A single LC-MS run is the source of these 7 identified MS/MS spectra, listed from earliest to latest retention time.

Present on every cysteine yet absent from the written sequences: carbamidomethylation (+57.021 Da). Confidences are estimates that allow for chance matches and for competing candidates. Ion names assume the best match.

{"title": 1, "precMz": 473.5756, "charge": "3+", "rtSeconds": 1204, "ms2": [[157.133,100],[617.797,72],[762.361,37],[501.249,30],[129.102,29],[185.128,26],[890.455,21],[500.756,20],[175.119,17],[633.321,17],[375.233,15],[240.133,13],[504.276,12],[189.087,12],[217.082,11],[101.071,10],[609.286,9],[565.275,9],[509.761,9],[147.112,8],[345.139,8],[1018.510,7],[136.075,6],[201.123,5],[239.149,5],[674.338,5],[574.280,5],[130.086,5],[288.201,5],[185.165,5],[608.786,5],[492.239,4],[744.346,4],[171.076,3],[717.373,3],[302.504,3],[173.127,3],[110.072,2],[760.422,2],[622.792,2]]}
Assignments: {"y1": 175.119, "y2": 288.201, "y3": 375.233, "y4": 504.276, "y5": 633.321, "y6": 762.361, "y7": 890.455, "y8": 1018.510, "y8^2+": 509.761, "y9^2+": 574.280, "y10^2+": 617.797, "y11^2+": 674.338, "b2": 185.128, "y6-H2O": 744.346, "y8-H2O^2+": 500.756, "y8-NH3^2+": 501.249, "y9-H2O^2+": 565.275, "y10-H2O^2+": 608.786, "y10-NH3^2+": 609.286, "a2": 157.133, "internal-LS-CO": 173.127, "internal-SE-CO": 189.087, "internal-LS": 201.123, "internal-SE": 217.082, "internal-SEQ": 345.139, "imm Q": 101.071}
Putative IDs:
- ALSEQKEEESIR, near certain

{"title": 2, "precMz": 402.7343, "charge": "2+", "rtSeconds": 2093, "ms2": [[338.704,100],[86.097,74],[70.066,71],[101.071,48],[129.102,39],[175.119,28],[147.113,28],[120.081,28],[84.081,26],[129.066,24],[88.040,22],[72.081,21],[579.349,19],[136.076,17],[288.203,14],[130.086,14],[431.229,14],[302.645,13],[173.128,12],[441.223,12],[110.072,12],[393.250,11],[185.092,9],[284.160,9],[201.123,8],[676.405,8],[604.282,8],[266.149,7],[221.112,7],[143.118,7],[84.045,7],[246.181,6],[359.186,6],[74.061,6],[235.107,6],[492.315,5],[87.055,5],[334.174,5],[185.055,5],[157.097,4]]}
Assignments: {"y1": 147.113, "y2": 246.181, "y3": 393.250, "y4": 492.315, "y5": 579.349, "y6": 676.405, "y6^2+": 338.704, "b2": 129.066, "y1-H2O": 129.102, "y1-NH3": 130.086, "a2": 101.071, "internal-PS-CO": 157.097, "internal-PS": 185.092, "internal-PSV-H2O": 266.149, "internal-PSV": 284.160, "internal-SVF": 334.174, "internal-PSVF": 431.229, "imm P": 70.066, "imm V": 72.081, "imm K-NH3": 84.081, "imm F": 120.081}
Putative IDs:
- GAPSVFVK, near certain

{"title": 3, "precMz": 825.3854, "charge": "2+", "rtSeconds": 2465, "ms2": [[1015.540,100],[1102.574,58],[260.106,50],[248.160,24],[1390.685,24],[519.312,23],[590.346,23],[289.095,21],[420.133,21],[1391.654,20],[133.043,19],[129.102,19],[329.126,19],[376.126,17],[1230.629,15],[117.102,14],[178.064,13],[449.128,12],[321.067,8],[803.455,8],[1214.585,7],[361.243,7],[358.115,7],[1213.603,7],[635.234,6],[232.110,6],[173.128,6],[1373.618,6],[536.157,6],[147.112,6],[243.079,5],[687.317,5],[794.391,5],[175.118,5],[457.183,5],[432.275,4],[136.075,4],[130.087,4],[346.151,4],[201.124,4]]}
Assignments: {"y1": 147.112, "y2": 248.160, "y3": 361.243, "y4": 432.275, "y5": 519.312, "y6": 590.346, "y8": 803.455, "y10": 1015.540, "y11": 1102.574, "y12": 1230.629, "b2": 260.106, "b3": 420.133, "b5": 635.234, "y1-H2O": 129.102, "y1-NH3": 130.087, "y12-NH3": 1213.603, "y13-NH3": 1373.618, "y13-NH3^2+": 687.317, "a2": 232.110, "internal-CQ": 289.095, "internal-CC": 321.067, "internal-CQS-H2O": 358.115, "internal-CQS": 376.126, "internal-CCQ": 449.128, "internal-CCQS": 536.157, "imm C(cam)": 133.043}
Putative IDs:
- VCCQSPDNVASAITK, near certain

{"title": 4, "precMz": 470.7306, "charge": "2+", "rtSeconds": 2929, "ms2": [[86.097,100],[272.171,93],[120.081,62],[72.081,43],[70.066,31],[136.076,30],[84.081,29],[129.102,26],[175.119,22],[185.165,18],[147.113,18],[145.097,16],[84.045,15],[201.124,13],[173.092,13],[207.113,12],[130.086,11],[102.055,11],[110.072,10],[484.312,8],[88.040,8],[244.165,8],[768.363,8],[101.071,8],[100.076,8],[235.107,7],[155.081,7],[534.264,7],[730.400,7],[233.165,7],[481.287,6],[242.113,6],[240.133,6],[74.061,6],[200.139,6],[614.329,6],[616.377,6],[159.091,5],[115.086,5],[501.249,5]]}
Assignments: {"y1": 175.119, "y2": 272.171, "y4": 534.264, "y6": 768.363, "b2": 173.092, "b2-H2O": 155.081, "b3-H2O": 242.113, "a2": 145.097, "imm P": 70.066, "imm T": 74.061, "imm D": 88.040, "imm F": 120.081}
Putative IDs:
- ATSFFDPR, near certain

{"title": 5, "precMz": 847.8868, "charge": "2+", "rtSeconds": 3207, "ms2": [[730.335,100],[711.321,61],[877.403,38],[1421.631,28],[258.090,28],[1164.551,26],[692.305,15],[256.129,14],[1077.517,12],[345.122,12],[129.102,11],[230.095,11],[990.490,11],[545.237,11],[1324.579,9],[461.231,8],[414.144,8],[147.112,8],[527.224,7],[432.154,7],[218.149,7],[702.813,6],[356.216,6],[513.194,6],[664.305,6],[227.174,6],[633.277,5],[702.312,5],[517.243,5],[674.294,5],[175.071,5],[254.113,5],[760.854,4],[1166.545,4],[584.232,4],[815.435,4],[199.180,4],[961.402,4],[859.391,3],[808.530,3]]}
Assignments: {"y1": 147.112, "y2": 218.149, "y4": 461.231, "y6": 633.277, "y7": 730.335, "y8": 877.403, "y9": 990.490, "y10": 1077.517, "y11": 1164.551, "y12": 1324.579, "y13": 1421.631, "y13^2+": 711.321, "y14^2+": 760.854, "b2": 175.071, "y1-H2O": 129.102, "y8-H2O": 859.391, "y13-H2O^2+": 702.312, "y13-NH3^2+": 702.813, "b3-H2O": 256.129, "internal-PC-CO": 230.095, "internal-PC": 258.090, "internal-PCS": 345.122, "internal-PCSS": 432.154, "internal-PGDNE": 513.194, "internal-PCSSL": 545.237, "internal-PGDNEA": 584.232, "internal-PCSSLF": 692.305}
Putative IDs:
- SSVPCSSLFPGDNEAK, near certain

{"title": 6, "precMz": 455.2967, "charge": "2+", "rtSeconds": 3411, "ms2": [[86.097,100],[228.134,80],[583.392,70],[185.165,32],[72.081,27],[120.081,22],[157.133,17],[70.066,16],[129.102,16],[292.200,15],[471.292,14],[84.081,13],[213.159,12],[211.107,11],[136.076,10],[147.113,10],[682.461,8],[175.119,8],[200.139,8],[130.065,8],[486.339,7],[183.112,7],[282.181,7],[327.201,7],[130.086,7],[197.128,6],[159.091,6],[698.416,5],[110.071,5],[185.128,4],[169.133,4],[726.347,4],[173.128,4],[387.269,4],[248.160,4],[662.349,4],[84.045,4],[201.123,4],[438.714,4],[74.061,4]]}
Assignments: {"y1": 175.119, "y3": 387.269, "y4": 486.339, "y5": 583.392, "y5^2+": 292.200, "y6": 682.461, "b2": 228.134, "b3": 327.201, "b2-NH3": 211.107, "a2": 200.139, "internal-VP-CO": 169.133, "internal-VI-CO": 185.165, "internal-VP": 197.128, "internal-VI": 213.159, "imm P": 70.066, "imm V": 72.081, "imm L/I": 86.097}
Putative IDs:
- LNVPVIVR, near certain

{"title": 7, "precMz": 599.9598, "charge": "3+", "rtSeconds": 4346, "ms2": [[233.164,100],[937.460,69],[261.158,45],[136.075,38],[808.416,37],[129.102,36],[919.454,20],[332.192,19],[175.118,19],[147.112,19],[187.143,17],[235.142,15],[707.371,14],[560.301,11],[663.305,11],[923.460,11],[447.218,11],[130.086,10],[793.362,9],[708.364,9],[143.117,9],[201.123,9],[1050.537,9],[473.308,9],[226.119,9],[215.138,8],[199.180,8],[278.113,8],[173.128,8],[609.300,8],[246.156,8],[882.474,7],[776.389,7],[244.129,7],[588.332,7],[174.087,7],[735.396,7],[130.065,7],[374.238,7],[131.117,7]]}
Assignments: {"y1": 147.112, "y2": 261.158, "y3": 374.238, "y4": 473.308, "y5": 588.332, "y6": 735.396, "y7": 882.474, "y1-H2O": 129.102, "y1-NH3": 130.086, "y2-NH3": 244.129, "a2": 174.087}
Putative IDs:
- NSDEQVDKFFDVLNK, near certain

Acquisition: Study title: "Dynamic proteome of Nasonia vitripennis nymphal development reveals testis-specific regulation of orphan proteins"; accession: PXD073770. Species sampled: Nasonia vitripennis. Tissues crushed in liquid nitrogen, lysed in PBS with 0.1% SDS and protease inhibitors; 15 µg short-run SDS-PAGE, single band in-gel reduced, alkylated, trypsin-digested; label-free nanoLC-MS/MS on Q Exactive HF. Peptides were produced with trypsin as the protease. The instrument used was Q Exactive HF.